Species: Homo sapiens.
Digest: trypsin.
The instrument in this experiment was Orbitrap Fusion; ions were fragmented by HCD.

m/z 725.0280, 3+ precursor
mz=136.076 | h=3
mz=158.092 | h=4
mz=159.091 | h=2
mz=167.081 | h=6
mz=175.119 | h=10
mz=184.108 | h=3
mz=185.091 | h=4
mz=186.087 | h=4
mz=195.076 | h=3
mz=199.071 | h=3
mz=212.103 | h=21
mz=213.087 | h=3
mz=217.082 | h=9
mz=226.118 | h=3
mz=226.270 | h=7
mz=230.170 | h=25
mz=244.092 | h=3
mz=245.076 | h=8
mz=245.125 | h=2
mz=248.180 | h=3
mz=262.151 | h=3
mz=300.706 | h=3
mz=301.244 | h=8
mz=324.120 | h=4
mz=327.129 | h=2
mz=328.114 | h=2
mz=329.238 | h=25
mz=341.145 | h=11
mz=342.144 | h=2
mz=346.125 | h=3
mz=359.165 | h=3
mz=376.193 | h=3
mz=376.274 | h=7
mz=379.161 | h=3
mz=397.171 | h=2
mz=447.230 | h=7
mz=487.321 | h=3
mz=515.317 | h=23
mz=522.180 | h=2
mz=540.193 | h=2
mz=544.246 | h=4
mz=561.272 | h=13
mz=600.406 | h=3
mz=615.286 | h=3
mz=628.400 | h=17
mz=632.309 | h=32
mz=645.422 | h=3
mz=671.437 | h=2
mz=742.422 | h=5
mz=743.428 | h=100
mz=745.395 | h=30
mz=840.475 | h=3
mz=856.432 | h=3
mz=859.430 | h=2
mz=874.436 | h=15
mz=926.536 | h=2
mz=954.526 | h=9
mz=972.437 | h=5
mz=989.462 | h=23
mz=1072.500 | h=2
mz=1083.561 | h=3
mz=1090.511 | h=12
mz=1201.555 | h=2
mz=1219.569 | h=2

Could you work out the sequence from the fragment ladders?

With m/z 725.0280 and charge 3+, the precursor has a neutral mass of 2172.062 Da.

y ions in order from the C-terminus, measured from water plus a proton (19.018):
y1 175.119: +156.101 = R
y2 262.151: +87.032 = S
y3 376.193: +114.042 = N
y4 447.230: +71.037 = A
y5 561.272: +114.042 = N
y6 632.309: +71.037 = A
y7 745.395: +113.086 = L/I
y8 874.436: +129.041 = E
y9 989.462: +115.026 = maybe D
y10 1090.511: +101.049 = T
Final y -> MH+: 1082.56 = a stretch that the mass alone does not identify

For the b series, read from the N-terminus and start from a proton (1.007):
b1 329.238: +328.231 = V with the terminal +229.16
b2 515.317: +186.079 = W
b3 628.400: +113.083 = L/I
b4 743.428: +115.028 = D
b5 840.475: +97.047 = P
b6 954.526: +114.051 = N
b7 1083.561: +129.035 = E

From these steps alone: (+229.16)-VWLDPNET<115.026>ELANANSR. L is written for L/I.

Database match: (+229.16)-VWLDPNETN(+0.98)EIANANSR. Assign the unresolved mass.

N(+0.98) weighs 115.027, for the gap of 115.026.
The whole peptide comes to 2172.065 Da, against 2172.062 measured.

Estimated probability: 0.99
Ions assigned: 743.428 b4+, 632.309 y6+, 745.395 y7+, 329.238 b1+, 230.170 intact tag, 515.317 b2+, 989.462 y9+, 212.103 internal PN, 628.400 b3+, 874.436 y8+, 561.272 y5+, 1090.511 y10+, 341.145 internal PNE, 175.119 y1+, 954.526 b6+, 217.082 internal TN(+0.98), 301.244 a1+, 245.076 internal N(+0.98)E, 447.230 y4+, 972.437 y9-NH3+, 186.087 internal AN, 544.246 y5-NH3+, 185.091 internal DP-CO, 158.092 y1-NH3+, 1083.561 b7+, 262.151 y2+, 856.432 y8-H2O+, 615.286 y6-NH3+, 244.092 internal NE, 213.087 internal DP, 487.321 a2+, 346.125 internal ETN(+0.98), 376.193 y3+, 184.108 internal PN-CO, 600.406 a3+, 840.475 b5+, 359.165 y3-NH3+, 199.071 internal TN(+0.98)-H2O, 327.129 internal DPN, 245.125 y2-NH3+, 159.091 Imm-W, 1072.500 y10-H2O+, 328.114 internal ETN(+0.98)-H2O